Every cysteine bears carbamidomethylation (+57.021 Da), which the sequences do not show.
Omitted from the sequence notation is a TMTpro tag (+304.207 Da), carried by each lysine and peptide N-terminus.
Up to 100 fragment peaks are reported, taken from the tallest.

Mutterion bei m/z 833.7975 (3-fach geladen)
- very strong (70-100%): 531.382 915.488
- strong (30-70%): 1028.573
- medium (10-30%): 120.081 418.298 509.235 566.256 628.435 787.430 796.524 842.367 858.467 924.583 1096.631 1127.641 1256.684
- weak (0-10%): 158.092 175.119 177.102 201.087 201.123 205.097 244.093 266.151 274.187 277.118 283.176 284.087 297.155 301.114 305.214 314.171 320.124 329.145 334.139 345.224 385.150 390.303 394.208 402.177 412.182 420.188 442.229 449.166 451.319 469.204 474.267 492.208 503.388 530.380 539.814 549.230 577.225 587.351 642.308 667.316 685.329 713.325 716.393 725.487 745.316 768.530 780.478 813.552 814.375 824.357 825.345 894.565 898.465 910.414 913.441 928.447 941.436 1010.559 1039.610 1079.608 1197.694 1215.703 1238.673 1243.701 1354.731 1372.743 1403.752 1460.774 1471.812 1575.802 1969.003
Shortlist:
1) LLPPAQDGFEVLGAAELEAVR, 99%
Modifications: only the fixed ones; Precursor mass error: +0.1 ppm; Matched intensity: 89%; Bond coverage: 20 of 20; Order not fixed by the main ion series: none
Annotated peaks:
mz,ion
175.12,y1
274.19,y2
345.22,y3
474.27,y4
587.35,y5
716.39,y6
787.43,y7
858.47,y8
915.49,y9
1028.57,y10
1127.64,y11
1256.68,y12
1403.75,y13
1460.77,y14
1575.80,y15
1969.00,y19
418.30,b1
531.38,b2
628.44,b3
725.49,b4
796.52,b5
924.58,b6
1039.61,b7
1096.63,b8
1243.70,b9
1372.74,b10
1471.81,b11
158.09,y1-NH3
898.47,y9-NH3
1010.56,y10-H2O
1238.67,y12-H2O
1079.61,b8-NH3
1354.73,b10-H2O
390.30,a1
503.39,a2
768.53,a5
1215.70,a9
177.10,int(GF-CO)
201.09,int(AE)
205.10,int(GF)
244.09,int(QD)
266.15,int(PPA)
277.12,int(FE)
297.16,int(PAQ)
301.11,int(QDG)
314.17,int(AEL)
320.12,int(DGF)
329.15,int(GAAE)
334.14,int(GFE)
394.21,int(PPAQ)
412.18,int(PAQD)
449.17,int(DGFE)
469.20,int(PAQDG)
509.24,int(PPAQD)
566.26,int(PPAQDG)
120.08,imm. F
305.21,intact tag

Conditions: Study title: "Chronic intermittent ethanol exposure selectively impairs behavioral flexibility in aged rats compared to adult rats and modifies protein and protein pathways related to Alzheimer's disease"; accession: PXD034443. The biological source of the sample is Rattus norvegicus. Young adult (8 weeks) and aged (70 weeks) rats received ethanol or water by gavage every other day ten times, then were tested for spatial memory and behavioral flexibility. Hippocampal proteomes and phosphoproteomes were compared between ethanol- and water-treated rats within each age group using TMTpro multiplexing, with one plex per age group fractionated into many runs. Conditions of this sample: material: hippocampus; time: aged (70 weeks old at start); tmt mix: ethanol gavage and water gavage rats; fraction: 24. Protease: trypsin. Acquisition instrument: Q Exactive HF.